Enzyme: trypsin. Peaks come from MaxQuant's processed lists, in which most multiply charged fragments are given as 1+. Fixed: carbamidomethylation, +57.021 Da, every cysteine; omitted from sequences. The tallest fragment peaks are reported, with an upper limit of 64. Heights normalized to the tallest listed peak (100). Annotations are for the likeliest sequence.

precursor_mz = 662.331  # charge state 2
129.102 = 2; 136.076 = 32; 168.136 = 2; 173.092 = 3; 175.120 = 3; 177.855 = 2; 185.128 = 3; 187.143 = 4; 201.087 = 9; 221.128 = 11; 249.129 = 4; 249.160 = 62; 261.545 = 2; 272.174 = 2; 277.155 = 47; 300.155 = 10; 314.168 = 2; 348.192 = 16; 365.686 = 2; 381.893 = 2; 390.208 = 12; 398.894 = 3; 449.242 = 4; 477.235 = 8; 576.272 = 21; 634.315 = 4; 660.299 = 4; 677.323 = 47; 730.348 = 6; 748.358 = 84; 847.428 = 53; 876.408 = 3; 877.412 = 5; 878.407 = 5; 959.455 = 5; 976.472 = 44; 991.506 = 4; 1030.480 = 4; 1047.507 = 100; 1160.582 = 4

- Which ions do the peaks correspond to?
  y3 390.208, y5 576.272, y6 677.323, y7 748.358, y8 847.428, y9 976.472, y10 1047.507, y11 1160.582, b2 277.155, b3 348.192, b4 477.235, y6-NH3 660.299, y7-H2O 730.348, y10-NH3 1030.480, a2 249.160, a4 449.242, int. AT 173.092, int. LA 185.128, int. AE 201.087, int. AEV 300.155, imm(Y) 136.076

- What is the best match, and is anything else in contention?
  YLAEVATGETRN
Confidence: near certain